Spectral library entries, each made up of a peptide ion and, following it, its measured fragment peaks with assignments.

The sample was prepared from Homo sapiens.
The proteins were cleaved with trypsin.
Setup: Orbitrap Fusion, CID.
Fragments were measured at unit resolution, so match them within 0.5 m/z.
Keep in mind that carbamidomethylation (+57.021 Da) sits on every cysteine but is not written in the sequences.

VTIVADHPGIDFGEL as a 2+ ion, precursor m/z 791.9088
1452.94 ... 32.10 | 1384.57 ... 25.83 | 1364.65 ... 36.60 | 1324.46 ... 58.59 | 1322.59 ... 30.81 b13 | 1307.65 ... 25.59 |
1271.62 ... 48.80 | 1270.73 ... 38.45 y12 isotope | 1269.62 ... 46.85 y12 | 1267.69 ... 29.37 | 1265.75 ... 26.44 b12 | 1257.75 ... 41.67 |
1256.61 ... 50.98 | 1239.80 ... 24.23 | 1194.60 ... 28.78 | 1172.56 ... 25.07 | 1171.65 ... 34.30 y11 isotope | 1170.60 ... 60.99 y11 |
1139.44 ... 41.55 | 1138.55 ... 30.71 | 1132.64 ... 56.74 | 1119.81 ... 32.74 | 1118.57 ... 69.78 b11 | 1109.54 ... 58.01 |
1071.46 ... 29.25 | 1070.59 ... 43.87 | 1069.66 ... 38.31 | 1039.57 ... 53.56 | 1011.46 ... 41.80 | 1010.39 ... 100.00 |
1009.50 ... 29.05 | 1003.49 ... 52.29 b10 | 967.45 ... 29.93 | 928.33 ... 28.00 | 869.70 ... 24.43 | 850.46 ... 27.05 |
821.32 ... 34.47 | 766.91 ... 27.47 | 744.02 ... 26.76 | 735.29 ... 27.71 | 710.94 ... 61.72 | 709.55 ... 36.72 |
706.46 ... 34.11 | 701.22 ... 29.98 | 694.48 ... 30.96 | 692.26 ... 31.42 | 691.31 ... 34.62 | 685.07 ... 27.81 |
684.04 ... 54.25 | 662.27 ... 25.34 | 600.52 ... 30.05 | 592.35 ... 42.04 | 578.97 ... 42.07 | 547.92 ... 32.01 |
476.26 ... 27.56 | 456.40 ... 30.08 | 367.11 ... 26.86 | 329.19 ... 28.47 | 296.17 ... 51.03 b3-H2O | 270.37 ... 27.44 |
262.06 ... 44.04 | 242.97 ... 24.33 | 205.11 ... 28.86 | 201.05 ... 40.36 b2
Estimated probability: 0.99

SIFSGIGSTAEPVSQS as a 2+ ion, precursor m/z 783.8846
1248.73 ... 13.64 | 1246.64 ... 17.47 b13 | 1228.76 ... 13.38 | 1052.60 ... 11.65 | 1051.58 ... 19.52 b11 isotope | 1050.55 ... 45.75 b11 |
1034.61 ... 15.76 | 1033.55 ... 20.25 b11-H2O isotope | 1032.55 ... 32.13 b11-H2O | 1015.45 ... 10.38 | 1014.50 ... 22.30 | 963.55 ... 9.98 y10 isotope |
962.52 ... 26.90 y10 | 921.59 ... 16.80 b10 | 904.59 ... 13.04 b10-H2O isotope | 903.50 ... 20.31 b10-H2O | 885.43 ... 19.34 | 850.43 ... 17.92 b9 |
832.50 ... 12.99 b9-H2O | 814.48 ... 11.04 | 775.15 ... 16.39 p-H2O++ | 765.94 ... 15.10 | 739.39 ... 10.71 | 735.96 ... 25.37 |
731.43 ... 17.85 b8-H2O | 729.40 ... 18.10 | 727.56 ... 24.61 | 719.53 ... 10.18 | 718.55 ... 14.09 | 717.22 ... 10.24 |
701.39 ... 10.28 | 692.26 ... 11.60 | 686.57 ... 14.05 | 683.87 ... 15.09 | 646.43 ... 14.99 y6 | 644.39 ... 10.62 b7-H2O |
642.38 ... 13.64 | 628.28 ... 12.37 | 614.83 ... 16.26 | 607.38 ... 10.82 | 606.43 ... 19.45 | 605.46 ... 23.73 b6 |
588.34 ... 15.26 | 587.33 ... 14.50 b6-H2O | 577.47 ... 17.14 a6 | 574.64 ... 10.38 | 518.32 ... 30.18 y5 isotope | 517.31 ... 100.00 y5 |
500.24 ... 11.87 | 499.40 ... 17.20 | 492.24 ... 10.82 b5 | 474.29 ... 27.37 b5-H2O | 428.21 ... 10.51 | 412.26 ... 27.64 |
394.25 ... 9.92 | 348.22 ... 13.95 b3 | 330.18 ... 10.02 b3-H2O | 321.16 ... 33.52 y3 | 304.23 ... 15.70 | 303.16 ... 9.66 y3-H2O |
234.17 ... 14.86 y2 | 217.05 ... 15.25 | 216.07 ... 36.69 y2-H2O | 201.07 ... 12.82 b2
Estimated probability: 0.99